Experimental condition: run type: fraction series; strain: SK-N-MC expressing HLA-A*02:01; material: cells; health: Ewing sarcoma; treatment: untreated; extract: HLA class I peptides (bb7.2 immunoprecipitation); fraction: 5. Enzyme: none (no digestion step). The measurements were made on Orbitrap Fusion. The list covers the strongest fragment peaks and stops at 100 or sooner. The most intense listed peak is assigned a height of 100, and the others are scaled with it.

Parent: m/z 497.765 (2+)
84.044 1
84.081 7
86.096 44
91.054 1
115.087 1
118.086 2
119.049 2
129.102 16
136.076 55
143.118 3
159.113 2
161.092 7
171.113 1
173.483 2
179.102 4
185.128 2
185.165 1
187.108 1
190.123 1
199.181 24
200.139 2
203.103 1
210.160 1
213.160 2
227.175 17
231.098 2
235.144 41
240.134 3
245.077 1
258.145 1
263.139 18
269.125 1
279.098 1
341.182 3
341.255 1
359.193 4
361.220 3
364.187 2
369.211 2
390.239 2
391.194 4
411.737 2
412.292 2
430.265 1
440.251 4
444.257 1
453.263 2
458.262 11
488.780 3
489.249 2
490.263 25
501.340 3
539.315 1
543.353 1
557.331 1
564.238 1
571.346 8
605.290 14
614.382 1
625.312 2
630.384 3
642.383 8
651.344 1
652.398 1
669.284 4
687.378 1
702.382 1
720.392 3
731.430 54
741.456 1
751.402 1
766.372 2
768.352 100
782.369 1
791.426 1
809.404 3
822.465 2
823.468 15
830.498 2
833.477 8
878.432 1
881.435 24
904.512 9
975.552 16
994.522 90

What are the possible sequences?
{"ILYDERSV": "99%"}

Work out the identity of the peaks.
84.044 is Imm-E-H2O, 86.096 is Imm-L/I, 118.086 is y1, 136.076 is Imm-Y, 187.108 is y2-H2O, 199.181 is a2, 227.175 is b2, 245.077 is int. DE, 279.098 is int. YD, 361.220 is y3, 390.239 is b3, 489.249 is precursor-NH3²⁺, 490.263 is y4, 564.238 is int. YDER, 605.290 is y5, 768.352 is y6, 881.435 is y7, 994.522 is precursor
Probable co-eluting peptide: YVTEKVLAA/2 at m/z 497.29, with 161.092 is y2, 263.139 is b2, 364.187 is b3, 501.340 is y5, 630.384 is y6, 720.392 is b6, 731.430 is y7, 830.498 is y8, 833.477 is b7, 904.512 is b8